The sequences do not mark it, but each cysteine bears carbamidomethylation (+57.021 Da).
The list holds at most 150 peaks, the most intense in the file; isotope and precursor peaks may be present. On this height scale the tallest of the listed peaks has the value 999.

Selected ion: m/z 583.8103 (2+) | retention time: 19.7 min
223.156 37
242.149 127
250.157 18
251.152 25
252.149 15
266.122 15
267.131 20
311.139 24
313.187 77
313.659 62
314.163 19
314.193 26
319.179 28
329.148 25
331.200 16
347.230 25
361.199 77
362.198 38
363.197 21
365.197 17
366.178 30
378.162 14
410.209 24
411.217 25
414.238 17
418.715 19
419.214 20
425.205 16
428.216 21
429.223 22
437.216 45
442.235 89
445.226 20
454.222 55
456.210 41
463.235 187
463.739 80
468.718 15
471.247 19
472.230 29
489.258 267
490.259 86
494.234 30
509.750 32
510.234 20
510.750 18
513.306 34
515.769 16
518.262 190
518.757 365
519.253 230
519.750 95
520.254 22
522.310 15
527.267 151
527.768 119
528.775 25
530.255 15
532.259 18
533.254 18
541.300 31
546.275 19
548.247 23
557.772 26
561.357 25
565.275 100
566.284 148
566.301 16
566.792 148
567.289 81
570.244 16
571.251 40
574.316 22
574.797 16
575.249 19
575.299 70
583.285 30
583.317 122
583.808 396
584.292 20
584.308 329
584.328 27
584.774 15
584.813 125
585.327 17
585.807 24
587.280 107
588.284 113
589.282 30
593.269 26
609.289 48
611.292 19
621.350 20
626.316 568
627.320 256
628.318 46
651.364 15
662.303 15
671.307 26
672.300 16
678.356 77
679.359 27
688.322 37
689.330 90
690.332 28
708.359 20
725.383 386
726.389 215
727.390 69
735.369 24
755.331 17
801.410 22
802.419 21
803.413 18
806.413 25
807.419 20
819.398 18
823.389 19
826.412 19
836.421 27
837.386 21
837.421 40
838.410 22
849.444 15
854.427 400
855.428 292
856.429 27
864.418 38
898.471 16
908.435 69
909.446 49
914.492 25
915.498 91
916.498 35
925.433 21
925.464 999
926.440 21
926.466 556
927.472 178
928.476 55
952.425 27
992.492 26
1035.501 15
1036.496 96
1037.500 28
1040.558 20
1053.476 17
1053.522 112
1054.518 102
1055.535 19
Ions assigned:
361.199  y2
489.258  y3
626.316  y4
313.659  y4(2+)
725.383  y5
854.427  y6
925.464  y7
463.235  y7(2+)
1053.522  y8
527.267  y8(2+)
242.149  b2
313.187  b3
442.235  b4
541.300  b5
678.356  b6
806.413  b7
992.492  b8
471.247  y3-H2O
472.230  y3-NH3
609.289  y4-NH3
708.359  y5-NH3
836.421  y6-H2O
418.715  y6-H2O(2+)
908.435  y7-NH3
1035.501  y8-H2O
1036.496  y8-NH3
518.262  y8-H2O(2+)
518.757  y8-NH3(2+)
425.205  b4-NH3
513.306  a5
574.797  parent-H2O(2+)
575.299  parent-NH3(2+)
583.808  parent(2+)
266.122  internal HQ
329.148  internal QAE
366.178  internal EVH
428.216  internal QAEV
437.216  internal AEVH
494.234  internal EVHQ
314.163  y4(2+) M+1
314.193  b3 M+1
419.214  y6-H2O(2+) M+1
463.739  y7(2+) M+1
490.259  y3 M+1
527.768  y8(2+) M+1
584.308  parent(2+) M+1
584.813  parent(2+) M+2
627.320  y4 M+1
628.318  y4 M+2
679.359  b6 M+1
726.389  y5 M+1
727.390  y5 M+2
807.419  b7 M+1
855.428  y6 M+1
856.429  y6 M+2
909.446  y7-NH3 M+1
926.466  y7 M+1
927.472  y7 M+2
928.476  y7 M+3
1037.500  y8-NH3 M+1
1054.518  y8 M+1
Assignment: LQAEVHQWR
ID confidence: secure, 99%
Modifications: none | Mass error: +5.8 ppm

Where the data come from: Organism(s): Adineta vaga. Recorded for this sample: material: whole animal soluble protein extract. Proteolytic enzyme: trypsin. Acquired on timsTOF Pro.